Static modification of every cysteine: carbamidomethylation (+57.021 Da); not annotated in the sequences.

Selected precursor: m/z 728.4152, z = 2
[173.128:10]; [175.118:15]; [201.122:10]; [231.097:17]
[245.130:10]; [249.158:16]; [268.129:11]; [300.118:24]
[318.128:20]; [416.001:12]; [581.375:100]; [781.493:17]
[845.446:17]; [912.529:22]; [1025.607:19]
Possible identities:
1. TESILMSLPPLVR	99%
Chemical formula: C65H114N16O19S
Calculated monoisotopic mass: 1454.8167 Da
Precursor mass error: -0.6 ppm
Cleavages seen: 7 of 12
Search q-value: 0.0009
Stretches of unproven order: T1-E2, S7-L8, P9-V12
Peak labels:
173.13  SI-CO internal
175.12  y1
201.12  SI internal
231.10  b2
245.13  LM internal
300.12  b3-H2O
318.13  b3
581.38  y5
781.49  y7
912.53  y8
1025.61  y9

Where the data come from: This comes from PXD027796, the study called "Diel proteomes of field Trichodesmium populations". Field populations of the nitrogen-fixing cyanobacterium Trichodesmium were sampled over a diel cycle in the subtropical Atlantic to follow day-night oscillations of the proteome. Colonies were collected in biological triplicate at several time points, and the study asks how photosynthesis and nitrogen fixation can occur together during the day. Conditions of this sample: organism: Trichodesmium; material: colonies of mixed morphology; setting: open ocean surface, subtropical Atlantic; extract: SDS protein extract, tryptic digest. Protein cleavage by trypsin. The spectra were recorded on Q Exactive HF.